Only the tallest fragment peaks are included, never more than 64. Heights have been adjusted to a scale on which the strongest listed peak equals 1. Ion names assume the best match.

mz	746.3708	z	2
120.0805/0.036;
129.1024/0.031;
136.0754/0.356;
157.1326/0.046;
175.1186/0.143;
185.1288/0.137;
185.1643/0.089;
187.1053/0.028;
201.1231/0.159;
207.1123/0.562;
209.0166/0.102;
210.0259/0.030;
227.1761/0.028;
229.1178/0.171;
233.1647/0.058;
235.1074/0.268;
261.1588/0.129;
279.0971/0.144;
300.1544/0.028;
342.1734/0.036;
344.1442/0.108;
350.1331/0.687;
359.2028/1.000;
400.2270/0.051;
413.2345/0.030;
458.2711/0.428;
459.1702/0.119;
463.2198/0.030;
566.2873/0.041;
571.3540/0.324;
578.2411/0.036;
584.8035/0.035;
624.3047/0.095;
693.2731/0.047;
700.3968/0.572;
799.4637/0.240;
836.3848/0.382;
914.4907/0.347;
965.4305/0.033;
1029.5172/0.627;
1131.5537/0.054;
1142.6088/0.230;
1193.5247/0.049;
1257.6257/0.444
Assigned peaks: 175.1186 is y1, 359.2028 is y3, 458.2711 is y4, 571.3540 is y5, 700.3968 is y6, 799.4637 is y7, 914.4907 is y8, 1029.5172 is y9, 1142.6088 is y10, 1257.6257 is y11, 235.1074 is b2, 350.1331 is b3, 463.2198 is b4, 578.2411 is b5, 693.2731 is b6, 342.1734 is y3-17, 207.1123 is a2, 201.1231 is DL-28 internal, 229.1178 is DL internal, 279.0971 is YD internal, 344.1442 is DLD internal, 459.1702 is DLDD internal, 136.0754 is imm Y
Best match: AYDLDDVEIVPSR (99%)
Modified residues: none
Formula: C65H102N16O24
Theoretical neutral mass: 1490.7253 Da
Backbone bonds with an ion: 10 of 12
Species: Amycolatopsis mediterranei
Neutral mass: 1490.727 Da
Order taken from the database: A1-Y2, P11-S12

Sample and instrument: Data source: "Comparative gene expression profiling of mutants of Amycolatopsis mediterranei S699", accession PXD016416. Source organism: Amycolatopsis mediterranei S699. Sample conditions: material: cells. Peptides were produced with trypsin as the protease. Spectra were acquired on Q Exactive.